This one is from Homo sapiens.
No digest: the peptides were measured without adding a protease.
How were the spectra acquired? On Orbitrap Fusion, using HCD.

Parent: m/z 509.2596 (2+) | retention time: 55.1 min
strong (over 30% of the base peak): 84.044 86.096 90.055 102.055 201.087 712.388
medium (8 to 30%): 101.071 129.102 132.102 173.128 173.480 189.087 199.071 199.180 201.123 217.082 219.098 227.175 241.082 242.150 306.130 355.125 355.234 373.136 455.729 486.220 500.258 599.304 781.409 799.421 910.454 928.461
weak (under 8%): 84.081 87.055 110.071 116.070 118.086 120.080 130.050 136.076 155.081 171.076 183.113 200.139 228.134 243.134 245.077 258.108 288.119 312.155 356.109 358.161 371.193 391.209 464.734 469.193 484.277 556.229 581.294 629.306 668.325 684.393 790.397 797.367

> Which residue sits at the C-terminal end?
Alanine, A.

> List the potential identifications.
ILQEDISEA (0.99)

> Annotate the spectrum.
90.055,y1
219.098,y2
306.130,y3
227.175,b2
355.234,b3
484.277,b4
599.304,b5
712.388,b6
799.421,b7
928.461,b8
201.087,y2-H2O
288.119,y3-H2O
581.294,b5-H2O
781.409,b7-H2O
910.454,b8-H2O
199.180,a2
684.393,a6
500.258,p-H2O++
173.128,int(IS-CO)
183.113,int(IS-H2O)
189.087,int(SE-CO)
199.071,int(SE-H2O)
201.123,int(IS)
217.082,int(SE)
242.150,int(LQ)
245.077,int(ED)
258.108,int(QE)
355.125,int(QED-H2O)
358.161,int(EDI)
371.193,int(LQE)
373.136,int(QED)
486.220,int(LQED)
84.044,Imm-E-H2O
86.096,Imm-L/I
101.071,Imm-Q
102.055,Imm-E

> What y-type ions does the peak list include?
y1, y2 and y3.

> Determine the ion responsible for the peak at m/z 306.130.
What appears at m/z 306.130 is y3, namely the last 3 residues (SEA), charge 1+.